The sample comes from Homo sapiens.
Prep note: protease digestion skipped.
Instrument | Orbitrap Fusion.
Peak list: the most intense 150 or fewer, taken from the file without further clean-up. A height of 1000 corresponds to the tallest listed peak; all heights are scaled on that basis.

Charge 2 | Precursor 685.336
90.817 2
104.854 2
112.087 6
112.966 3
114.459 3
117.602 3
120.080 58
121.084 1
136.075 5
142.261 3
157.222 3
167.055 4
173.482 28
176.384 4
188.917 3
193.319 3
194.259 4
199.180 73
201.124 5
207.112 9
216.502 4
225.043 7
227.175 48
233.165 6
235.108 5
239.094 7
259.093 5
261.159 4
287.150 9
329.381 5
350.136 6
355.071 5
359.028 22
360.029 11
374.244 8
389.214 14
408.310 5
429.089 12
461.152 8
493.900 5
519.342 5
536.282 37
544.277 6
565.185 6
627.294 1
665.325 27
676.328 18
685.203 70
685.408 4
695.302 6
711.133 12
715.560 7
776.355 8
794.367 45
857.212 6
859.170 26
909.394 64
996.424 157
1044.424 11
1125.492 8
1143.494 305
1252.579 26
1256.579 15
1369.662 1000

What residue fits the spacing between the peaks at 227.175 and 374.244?
That is a gap of 147.069, so it matches phenylalanine (F) (residue mass 147.068).

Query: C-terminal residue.
Valine, written V.

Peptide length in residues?
The peptide has 11 residues.

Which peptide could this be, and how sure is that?
LLFSDEEFRDV - 0.99

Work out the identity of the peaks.
| m/z | ion |
|---|---|
| 389.21 | y3 |
| 536.28 | y4 |
| 665.33 | y5 |
| 794.37 | y6 |
| 909.39 | y7 |
| 996.42 | y8 |
| 1143.49 | y9 |
| 1256.58 | y10 |
| 227.18 | b2 |
| 374.24 | b3 |
| 1252.58 | b10 |
| 776.36 | y6-H2O |
| 1125.49 | y9-H2O |
| 199.18 | a2 |
| 676.33 | precursor-H2O^2 |
| 1369.66 | precursor |
| 207.11 | internal FS-CO |
| 233.17 | internal LF-CO |
| 235.11 | internal FS |
| 259.09 | internal EE |
| 261.16 | internal LF |
| 350.14 | internal FSD |
| 461.15 | internal SDEE |
| 112.09 | imm. R-NH3 |
| 120.08 | imm. F |
| 121.08 | imm. F+i |

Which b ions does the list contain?
b2, b3 and b10.

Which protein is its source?
B-cell lymphoma 6 protein (BCL6, P41182), residues 206 to 216.